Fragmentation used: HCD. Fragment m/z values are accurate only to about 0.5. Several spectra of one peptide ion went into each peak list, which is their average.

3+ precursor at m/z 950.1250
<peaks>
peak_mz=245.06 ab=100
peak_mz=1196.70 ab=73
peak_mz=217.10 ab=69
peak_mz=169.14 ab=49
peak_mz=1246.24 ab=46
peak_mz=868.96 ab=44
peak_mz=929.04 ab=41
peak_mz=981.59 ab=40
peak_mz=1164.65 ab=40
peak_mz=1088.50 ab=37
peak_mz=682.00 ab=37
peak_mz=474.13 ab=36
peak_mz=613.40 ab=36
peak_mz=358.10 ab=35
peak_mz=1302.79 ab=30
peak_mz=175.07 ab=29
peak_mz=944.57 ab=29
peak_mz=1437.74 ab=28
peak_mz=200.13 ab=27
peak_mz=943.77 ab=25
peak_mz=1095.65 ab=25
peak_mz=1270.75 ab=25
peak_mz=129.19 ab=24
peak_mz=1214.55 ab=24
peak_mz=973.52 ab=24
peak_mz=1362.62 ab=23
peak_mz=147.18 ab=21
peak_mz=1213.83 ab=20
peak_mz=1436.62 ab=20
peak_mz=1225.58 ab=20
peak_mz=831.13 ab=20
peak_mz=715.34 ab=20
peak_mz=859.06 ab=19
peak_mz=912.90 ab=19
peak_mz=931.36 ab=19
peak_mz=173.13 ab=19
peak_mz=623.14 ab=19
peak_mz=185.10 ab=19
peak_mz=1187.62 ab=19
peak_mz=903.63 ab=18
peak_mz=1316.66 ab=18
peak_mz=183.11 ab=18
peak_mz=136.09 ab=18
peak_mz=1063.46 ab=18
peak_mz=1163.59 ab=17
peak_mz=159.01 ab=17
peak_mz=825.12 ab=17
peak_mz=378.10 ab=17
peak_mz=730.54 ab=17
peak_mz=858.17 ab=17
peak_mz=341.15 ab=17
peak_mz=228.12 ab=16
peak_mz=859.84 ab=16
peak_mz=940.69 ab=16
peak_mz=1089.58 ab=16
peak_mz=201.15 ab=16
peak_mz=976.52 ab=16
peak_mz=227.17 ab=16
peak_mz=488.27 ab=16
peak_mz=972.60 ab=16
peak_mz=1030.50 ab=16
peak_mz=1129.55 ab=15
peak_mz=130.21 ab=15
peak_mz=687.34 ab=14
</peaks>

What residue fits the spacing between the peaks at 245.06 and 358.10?
The step is 113.04; leucine or isoleucine (L/I) has residue mass 113.08 and matches it.

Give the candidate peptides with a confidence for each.
LMIVSDLDHTM[Oxidation]VDHHDEENLSLLR
Posterior probability: 0.99

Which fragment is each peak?
175.07 (y1), 217.10 (a2), 227.17 (b2-H2O), 245.06 (b2), 358.10 (b3), 488.27 (y4), 613.40 (y10 2+), 682.00 (y11 2+), 715.34 (y6), 831.13 (y21 3+), 868.96 (y22 3+), 912.90 (y15 2+), 972.60 (y16-H2O 2+), 973.52 (y8), 981.59 (y16 2+), 1088.50 (y9), 1089.58 (y9 13C), 1095.65 (y18 2+), 1187.62 (y20-H2O 2+), 1196.70 (y20 2+), 1225.58 (y10), 1246.24 (y21 2+), 1302.79 (y22 2+), 1362.62 (y11)

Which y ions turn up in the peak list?
y1, y4, y6, y8, y9, y10, y11, y15, y16, y18, y20, y21 and y22.

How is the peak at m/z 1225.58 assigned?
The peak at m/z 1225.58 is the ion y10, which here means the last 10 residues (HDEENLSLLR), charge 1+.

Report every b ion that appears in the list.
b2 and b3.